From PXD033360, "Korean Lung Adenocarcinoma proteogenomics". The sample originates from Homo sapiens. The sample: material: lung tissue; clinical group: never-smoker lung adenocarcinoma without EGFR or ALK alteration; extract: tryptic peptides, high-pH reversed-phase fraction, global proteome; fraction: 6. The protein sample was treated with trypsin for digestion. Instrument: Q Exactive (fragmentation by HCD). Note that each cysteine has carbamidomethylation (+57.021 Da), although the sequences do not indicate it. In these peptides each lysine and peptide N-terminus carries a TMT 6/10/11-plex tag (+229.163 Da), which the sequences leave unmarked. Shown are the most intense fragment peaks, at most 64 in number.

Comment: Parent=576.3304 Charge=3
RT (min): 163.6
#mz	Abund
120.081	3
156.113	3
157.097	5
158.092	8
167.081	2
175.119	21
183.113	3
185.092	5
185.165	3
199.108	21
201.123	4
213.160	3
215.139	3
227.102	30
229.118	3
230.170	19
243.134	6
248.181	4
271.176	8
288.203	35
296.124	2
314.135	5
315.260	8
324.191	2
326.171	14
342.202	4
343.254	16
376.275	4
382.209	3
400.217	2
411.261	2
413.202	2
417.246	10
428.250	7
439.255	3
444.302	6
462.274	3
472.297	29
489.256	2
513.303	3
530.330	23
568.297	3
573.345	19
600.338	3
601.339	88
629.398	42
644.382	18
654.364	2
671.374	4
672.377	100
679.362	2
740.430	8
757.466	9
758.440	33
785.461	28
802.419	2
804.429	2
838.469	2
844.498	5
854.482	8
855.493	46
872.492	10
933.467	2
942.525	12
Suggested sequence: LEEALSPEVLELR
Certainty: 0.99
PTMs: only the fixed ones
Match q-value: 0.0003
Taxon: Homo sapiens
Precursor neutral mass: 1725.969 Da
Identified fragments: 672.38 -> b4, 601.34 -> b3, 855.49 -> y7, 629.40 -> y5, 288.20 -> y2, 758.44 -> y6, 227.10 -> internal-PE, 472.30 -> b2, 785.46 -> b5, 530.33 -> y4, 175.12 -> y1, 199.11 -> internal-PE-CO, 230.17 -> tag ion, 573.35 -> a3, 644.38 -> a4, 343.25 -> b1, 326.17 -> internal-PEV, 942.53 -> y8, 872.49 -> b6, 417.25 -> y3, 757.47 -> a5, 740.43 -> y6-H2O, 854.48 -> b6-H2O, 315.26 -> a1, 158.09 -> y1-NH3, 271.18 -> y2-NH3, 428.25 -> y7(2+), 243.13 -> internal-LE, 444.30 -> a2, 185.09 -> internal-SP, 314.14 -> internal-SPE, 157.10 -> internal-SP-CO, 844.50 -> a6, 201.12 -> internal-LS, 342.20 -> internal-EVL, 213.16 -> internal-VL, 229.12 -> internal-EV, 439.26 -> internal-PEVL, 568.30 -> internal-PEVLE, 215.14 -> internal-LE-CO, 185.17 -> internal-VL-CO, 183.11 -> internal-LS-H2O, 513.30 -> y4-NH3, 654.36 -> b4-H2O, 296.12 -> internal-SPE-H2O, 413.20 -> internal-SPEV, 324.19 -> internal-EVL-H2O, 167.08 -> internal-SP-H2O, 838.47 -> y7-NH3, 400.22 -> y3-NH3